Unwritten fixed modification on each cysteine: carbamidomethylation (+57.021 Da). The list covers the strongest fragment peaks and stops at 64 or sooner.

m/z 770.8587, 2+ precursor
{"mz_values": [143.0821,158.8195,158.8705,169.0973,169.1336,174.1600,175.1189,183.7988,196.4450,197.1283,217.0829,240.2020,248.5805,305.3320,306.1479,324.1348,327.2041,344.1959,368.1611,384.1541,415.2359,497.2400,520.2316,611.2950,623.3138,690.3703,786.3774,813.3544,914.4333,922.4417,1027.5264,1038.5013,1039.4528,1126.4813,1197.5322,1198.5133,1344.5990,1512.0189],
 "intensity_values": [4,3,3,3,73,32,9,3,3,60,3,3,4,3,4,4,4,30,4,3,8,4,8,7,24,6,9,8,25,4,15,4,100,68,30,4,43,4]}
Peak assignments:
mz,ion
1039.4528,y8
169.1336,a2
1126.4813,y9
197.1283,b2
1344.5990,y11
344.1959,b3
1197.5322,y10
175.1189,y1
813.3544,y6
415.2359,b4
520.2316,y8^2
611.2950,y4
217.0829,int. ES
Sequence: PVFASPESDCYLR (prob. 99%)
Chemical formula: C68H101N17O22S | Explained intensity: 71% | Bond coverage: 7 of 12 | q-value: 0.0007 | From protein: 26S proteasome non-ATPase regulatory subunit 3 (rpn-3, Q04908) | Protein positions: 124-136 | Observed mass: 1539.703 Da | Residues whose order the peaks leave open: P1-V2, P6-E7, S8-D9, C10-L12

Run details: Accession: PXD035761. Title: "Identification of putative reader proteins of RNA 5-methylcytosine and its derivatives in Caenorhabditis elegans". Derived from Caenorhabditis elegans. Conditions of this sample: material: whole worm lysate, RNA bait pulldown; time: gravid adult; medium: NGM plates with E. coli HB101. The enzyme used for digestion was trypsin. Measured on Q Exactive. Processing: isotope clusters collapsed and converted to charge 1; other peaks left as measured.